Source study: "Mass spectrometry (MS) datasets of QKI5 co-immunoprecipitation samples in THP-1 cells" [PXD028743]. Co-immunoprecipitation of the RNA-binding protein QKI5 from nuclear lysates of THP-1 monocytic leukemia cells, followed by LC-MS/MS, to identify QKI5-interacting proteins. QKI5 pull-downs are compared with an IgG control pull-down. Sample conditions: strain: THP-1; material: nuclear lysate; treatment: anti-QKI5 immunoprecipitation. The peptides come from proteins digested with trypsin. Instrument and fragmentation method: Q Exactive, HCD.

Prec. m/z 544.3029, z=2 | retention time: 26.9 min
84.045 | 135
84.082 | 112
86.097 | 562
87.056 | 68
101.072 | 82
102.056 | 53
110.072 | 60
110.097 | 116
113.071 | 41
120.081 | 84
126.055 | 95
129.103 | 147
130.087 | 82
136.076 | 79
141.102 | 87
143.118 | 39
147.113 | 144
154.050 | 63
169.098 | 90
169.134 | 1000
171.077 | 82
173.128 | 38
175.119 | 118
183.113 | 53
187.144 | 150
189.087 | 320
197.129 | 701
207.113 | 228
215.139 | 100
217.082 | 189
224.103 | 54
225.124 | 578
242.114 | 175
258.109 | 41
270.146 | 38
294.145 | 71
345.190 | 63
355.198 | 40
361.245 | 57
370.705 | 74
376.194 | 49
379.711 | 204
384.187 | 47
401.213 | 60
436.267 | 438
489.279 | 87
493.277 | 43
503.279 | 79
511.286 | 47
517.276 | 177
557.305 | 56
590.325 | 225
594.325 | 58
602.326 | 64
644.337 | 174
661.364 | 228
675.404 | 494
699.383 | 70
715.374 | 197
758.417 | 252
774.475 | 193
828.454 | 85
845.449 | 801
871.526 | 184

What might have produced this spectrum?
SEPVGGTVTIK (99%)

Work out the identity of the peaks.
E-H2O immonium 84.045, K-NH3 immonium 84.082, L/I immonium 86.097, E immonium 102.056, y1-H2O+ 129.103, y1-NH3+ 130.087, y1+ 147.113, a2+ 189.087, b2+ 217.082, y3+ 361.245, y9++ 436.267, int(PVGGTV) 511.286, y7+ 675.404, y8+ 774.475, y9+ 871.526

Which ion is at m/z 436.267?
m/z 436.267 is labelled y9++, which refers to the last 9 residues (PVGGTVTIK), charge 2+.

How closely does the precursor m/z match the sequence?
From the calculated m/z, 544.3033, an error of -0.8 ppm follows.

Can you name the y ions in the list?
y1, y3, y7, y8 and y9.

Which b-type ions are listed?
b2.